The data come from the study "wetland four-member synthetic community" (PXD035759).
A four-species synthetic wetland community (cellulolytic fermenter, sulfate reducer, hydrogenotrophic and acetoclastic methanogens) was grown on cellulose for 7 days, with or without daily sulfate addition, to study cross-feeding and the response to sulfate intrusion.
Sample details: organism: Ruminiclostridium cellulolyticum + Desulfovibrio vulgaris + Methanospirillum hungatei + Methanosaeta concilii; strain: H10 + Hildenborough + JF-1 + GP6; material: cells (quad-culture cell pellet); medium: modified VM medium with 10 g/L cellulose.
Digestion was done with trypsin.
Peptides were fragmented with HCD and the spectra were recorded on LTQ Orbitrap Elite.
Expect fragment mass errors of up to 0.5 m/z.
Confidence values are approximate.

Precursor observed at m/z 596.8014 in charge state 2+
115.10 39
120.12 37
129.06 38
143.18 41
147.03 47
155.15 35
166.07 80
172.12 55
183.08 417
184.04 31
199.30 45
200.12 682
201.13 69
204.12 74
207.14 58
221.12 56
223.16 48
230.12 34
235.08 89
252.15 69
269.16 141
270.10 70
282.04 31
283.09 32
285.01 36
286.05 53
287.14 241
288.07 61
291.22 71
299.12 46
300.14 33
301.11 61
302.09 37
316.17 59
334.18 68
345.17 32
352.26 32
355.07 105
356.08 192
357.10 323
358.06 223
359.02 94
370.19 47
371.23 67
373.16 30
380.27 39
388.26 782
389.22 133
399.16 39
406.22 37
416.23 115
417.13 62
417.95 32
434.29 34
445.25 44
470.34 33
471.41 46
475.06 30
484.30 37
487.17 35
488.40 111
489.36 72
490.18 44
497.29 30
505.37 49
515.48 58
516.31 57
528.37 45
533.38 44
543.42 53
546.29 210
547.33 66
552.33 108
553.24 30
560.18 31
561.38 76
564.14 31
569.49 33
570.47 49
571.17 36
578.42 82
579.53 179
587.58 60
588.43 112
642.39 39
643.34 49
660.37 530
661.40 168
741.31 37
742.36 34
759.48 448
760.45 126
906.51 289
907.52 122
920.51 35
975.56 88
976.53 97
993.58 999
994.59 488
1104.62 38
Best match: AQSFVNGTPSGK (prob. 99%)
Modifications: none; Elemental formula: C51H81N15O18; Calculated mass: 1191.5884 Da; Matched intensity: 63%; Bond coverage: 8 of 11; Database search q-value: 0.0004; Protein: cellulase (Ccel_1101, B8HZW0); Position in protein: 168-179; Observed mass: 1191.588 Da; Residues the ladder does not order: A1-Q2, G7-T8, G11-K12
Assigned peaks: y10 993.58 | y4 388.26 | b2 200.12 | y7 660.37 | y10+i 994.59 | y8 759.48 | b2-NH3 183.08 | y9 906.51 | b3 287.14 | y6 546.29 | y7+i 661.40 | b3-H2O 269.16 | y4+i 389.22 | y8+i 760.45 | y9+i 907.52 | b4-H2O 416.23 | y10-H2O²⁺ 488.40 | y11-H2O²⁺ 552.33 | y10-NH3 976.53 | y10-H2O 975.56 | y2 204.12 | y3 291.22 | y6+i 547.33 | a2 172.12 | y7-NH3 643.34 | a5 505.37 | y6-H2O 528.37 | b5 533.38 | y7-H2O 642.39 | y11-NH3 1104.62 | immonium F 120.12 | a4 406.22 | b4 434.29